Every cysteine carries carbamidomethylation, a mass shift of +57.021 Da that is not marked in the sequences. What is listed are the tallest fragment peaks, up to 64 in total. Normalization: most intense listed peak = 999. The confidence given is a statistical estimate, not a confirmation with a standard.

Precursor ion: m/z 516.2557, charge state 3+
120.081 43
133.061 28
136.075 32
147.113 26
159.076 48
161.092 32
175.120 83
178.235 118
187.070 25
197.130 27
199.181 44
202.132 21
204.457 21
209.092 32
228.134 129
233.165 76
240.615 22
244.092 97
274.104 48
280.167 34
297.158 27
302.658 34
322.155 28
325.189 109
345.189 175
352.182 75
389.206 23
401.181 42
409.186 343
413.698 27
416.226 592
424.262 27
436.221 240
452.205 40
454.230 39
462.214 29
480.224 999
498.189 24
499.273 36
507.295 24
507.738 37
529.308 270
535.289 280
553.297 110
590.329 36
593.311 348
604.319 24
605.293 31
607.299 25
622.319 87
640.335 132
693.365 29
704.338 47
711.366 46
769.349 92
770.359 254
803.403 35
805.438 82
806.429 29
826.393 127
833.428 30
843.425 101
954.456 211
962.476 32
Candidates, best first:
1) EPVQVSADQLASM(+15.99)R: very high, 99%
Molecular formula: C63H107N19O24S
Mass error: -0.3 ppm
Intensity explained: 76%
Bonds covered: 10 of 13
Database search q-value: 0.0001
Species: Trichoplusia ni
Measured neutral mass: 1545.745 Da
Ion assignments:
* 480.224 = y4+
* 416.226 = y4-CH4SO+
* 593.311 = y5+
* 409.186 = y3+
* 535.289 = b5-H2O+
* 529.308 = y5-CH4SO+
* 436.221 = b4-H2O+
* 954.456 = b9+
* 345.189 = y3-CH4SO+
* 640.335 = b6+
* 228.134 = int(VQ)
* 826.393 = b8+
* 553.297 = b5+
* 325.189 = int(PVQ)
* 244.092 = int(DQ)
* 622.319 = b6-H2O+
* 175.120 = y1+
* 352.182 = y6-H2O++
* 274.104 = int(SAD)
* 159.076 = int(SA)
* 704.338 = y6-NH3+
* 711.366 = b7+
* 454.230 = b4+
* 209.092 = b2-H2O+
* 462.214 = y4-H2O+
* 693.365 = b7-H2O+
* 322.155 = y2+
* 197.130 = int(PV)
* 297.158 = y5++
* 187.070 = int(AD)
* 240.615 = y4++

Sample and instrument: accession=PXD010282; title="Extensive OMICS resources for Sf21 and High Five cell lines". Organisms in this study: Spodoptera frugiperda and Trichoplusia ni. Conditions of this sample: strain: High Five; material: cells; extract: tryptic peptides, high pH reversed-phase prefractionated; method: MaxQuant Andromeda peak list, HCD FTMS. Peptides were produced with trypsin as the protease. These are deconvoluted peaks, so an ion of higher charge, the precursor included, can appear at its 1+ m/z.